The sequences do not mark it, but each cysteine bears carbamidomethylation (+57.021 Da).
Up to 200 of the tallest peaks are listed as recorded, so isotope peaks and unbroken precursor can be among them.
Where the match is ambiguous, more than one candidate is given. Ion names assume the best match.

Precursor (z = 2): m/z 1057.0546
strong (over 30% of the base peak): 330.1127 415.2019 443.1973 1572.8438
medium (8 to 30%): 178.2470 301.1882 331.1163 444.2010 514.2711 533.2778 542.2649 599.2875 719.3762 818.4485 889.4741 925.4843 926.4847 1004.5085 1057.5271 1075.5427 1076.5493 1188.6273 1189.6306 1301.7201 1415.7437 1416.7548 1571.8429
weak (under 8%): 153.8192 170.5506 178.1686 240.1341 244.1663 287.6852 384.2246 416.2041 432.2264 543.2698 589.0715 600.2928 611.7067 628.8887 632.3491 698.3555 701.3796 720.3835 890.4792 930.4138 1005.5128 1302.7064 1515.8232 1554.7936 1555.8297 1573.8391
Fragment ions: {"244.1663": "y2 +PK", "301.1882": "y3 +G", "432.2264": "y4 +M", "533.2778": "y5 +T", "632.3491": "y6 +V", "719.3762": "y7 +S", "818.4485": "y8 +V", "889.4741": "y9 +A", "1004.5085": "y10 +D", "1075.5427": "y11 +A", "1188.6273": "y12 +L", "1301.7201": "y13 +L", "1415.7437": "y14 +N", "1571.8429": "y16 +GV", "330.1127": "b3 +[Gln->pyro-Glu]-QAM[Oxidation]", "443.1973": "b4 +L", "542.2649": "b5 +V", "599.2875": "b6 +G", "698.3555": "b7 +V", "925.4843": "b9 +NL", "415.2019": "y4-NH3", "514.2711": "a5", "384.2246": "internal GVNL", "331.1163": "b3 iso1", "416.2041": "y4-NH3 iso1", "444.2010": "b4 iso1", "543.2698": "b5 iso1", "600.2928": "b6 iso1", "720.3835": "y7 iso1", "890.4792": "y9 iso1", "926.4847": "b9 iso1", "1005.5128": "y10 iso1", "1076.5493": "y11 iso1", "1189.6306": "y12 iso1", "1416.7548": "y14 iso1", "1572.8438": "y16 iso1", "1573.8391": "y16 iso2"}
Likeliest peptide: [Gln->pyro-Glu]-QAM[Oxidation]LVGVNLLADAVSVTMGPK - 0.99
PTMs: cyclisation to pyroglutamate on the N-terminus and oxidation on M3
Chemical formula: C92H157N23O29S2
Calculated mass: 2112.0959 Da
Bond coverage: 17 of 20
From protein: Chaperonin homolog Hsp-60, mitochondrial (hsp-60, P50140)
Organism: Caenorhabditis elegans
Stretches of unproven order: Q1-M3, P20-K21

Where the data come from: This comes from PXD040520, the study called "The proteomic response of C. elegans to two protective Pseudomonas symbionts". The sample was obtained from Caenorhabditis elegans. The sample: material: whole body; genotype: wild type; treatment: Pseudomonas lurida MYb11; time: 12 h post L4 (young adult); medium: peptone-free medium plates. Digestion was done with trypsin. The measurements used Orbitrap Fusion Lumos as the mass spectrometer and HCD for fragmentation.